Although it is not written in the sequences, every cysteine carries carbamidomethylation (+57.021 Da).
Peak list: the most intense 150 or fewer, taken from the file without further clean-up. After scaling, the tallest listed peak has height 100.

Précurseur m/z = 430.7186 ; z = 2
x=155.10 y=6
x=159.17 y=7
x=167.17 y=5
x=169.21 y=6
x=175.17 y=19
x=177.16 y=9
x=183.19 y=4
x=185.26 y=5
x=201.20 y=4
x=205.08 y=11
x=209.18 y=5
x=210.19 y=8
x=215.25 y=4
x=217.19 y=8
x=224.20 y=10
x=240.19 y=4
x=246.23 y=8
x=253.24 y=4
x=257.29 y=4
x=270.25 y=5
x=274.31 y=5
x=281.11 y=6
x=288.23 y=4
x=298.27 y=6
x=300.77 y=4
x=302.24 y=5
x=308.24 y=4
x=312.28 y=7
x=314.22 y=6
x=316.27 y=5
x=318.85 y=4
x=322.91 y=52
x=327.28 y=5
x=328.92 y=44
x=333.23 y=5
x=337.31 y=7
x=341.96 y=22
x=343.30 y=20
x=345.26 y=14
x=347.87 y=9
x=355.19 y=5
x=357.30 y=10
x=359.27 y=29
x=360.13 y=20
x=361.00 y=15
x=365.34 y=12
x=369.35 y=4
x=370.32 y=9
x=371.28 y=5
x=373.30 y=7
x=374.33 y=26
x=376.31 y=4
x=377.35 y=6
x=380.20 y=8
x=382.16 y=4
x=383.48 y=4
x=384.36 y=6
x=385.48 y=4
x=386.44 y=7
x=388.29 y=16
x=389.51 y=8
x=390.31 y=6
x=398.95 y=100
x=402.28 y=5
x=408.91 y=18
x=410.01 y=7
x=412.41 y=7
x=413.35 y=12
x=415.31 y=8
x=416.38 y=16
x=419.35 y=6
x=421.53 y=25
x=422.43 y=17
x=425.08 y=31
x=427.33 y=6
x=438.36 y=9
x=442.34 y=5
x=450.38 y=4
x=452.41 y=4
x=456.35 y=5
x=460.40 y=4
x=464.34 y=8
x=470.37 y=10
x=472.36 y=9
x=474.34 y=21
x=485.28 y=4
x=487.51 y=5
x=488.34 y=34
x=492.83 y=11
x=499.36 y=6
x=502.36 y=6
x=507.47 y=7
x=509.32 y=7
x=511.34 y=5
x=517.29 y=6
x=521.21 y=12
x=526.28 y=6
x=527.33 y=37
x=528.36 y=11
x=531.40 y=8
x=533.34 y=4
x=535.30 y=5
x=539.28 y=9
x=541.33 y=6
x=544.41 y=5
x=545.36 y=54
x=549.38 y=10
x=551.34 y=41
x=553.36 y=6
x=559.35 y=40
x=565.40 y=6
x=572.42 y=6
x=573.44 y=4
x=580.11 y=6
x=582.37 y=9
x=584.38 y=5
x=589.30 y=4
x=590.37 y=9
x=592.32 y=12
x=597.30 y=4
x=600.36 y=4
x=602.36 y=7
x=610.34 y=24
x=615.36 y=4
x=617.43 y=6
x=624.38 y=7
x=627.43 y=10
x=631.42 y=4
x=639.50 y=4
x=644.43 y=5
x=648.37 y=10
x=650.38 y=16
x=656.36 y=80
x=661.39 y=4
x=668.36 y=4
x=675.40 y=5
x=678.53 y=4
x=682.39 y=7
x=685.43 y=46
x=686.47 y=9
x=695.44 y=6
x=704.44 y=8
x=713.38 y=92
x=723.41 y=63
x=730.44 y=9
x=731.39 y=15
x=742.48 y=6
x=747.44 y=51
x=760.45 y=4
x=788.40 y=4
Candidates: {"M[Oxidation]GPAEIAR": "confident, 99%"}
Intensity explained: 22%
Order not fixed by the main ion series: none
Marked peaks:
ion	m/z
y1	175.17
y2	246.23
y3	359.27
y4	488.34
y5	559.35
y6	656.36
y6++	328.92
y7	713.38
y7++	357.30
b2	205.08
b3	302.24
b6	615.36
y5-H2O	541.33
y7-H2O	695.44
b4-H2O	355.19
b6-H2O	597.30
b7-H2O	668.36
a2	177.16

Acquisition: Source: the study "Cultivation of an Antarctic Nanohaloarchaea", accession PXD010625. Recorded for this sample: run type: fraction series; organism: Candidatus Nanohaloarchaeum antarcticus with Halorubrum lacusprofundi (enrichment co-culture); material: cells (whole cell protein extract); extract: SDS-PAGE gel slice, in-gel trypsin digest; fraction: gel slice below 52 kDa. Proteins were proteolysed with trypsin. Instrument used: Orbitrap Fusion Lumos. Fragment masses are of low resolution, good to about 0.5 m/z.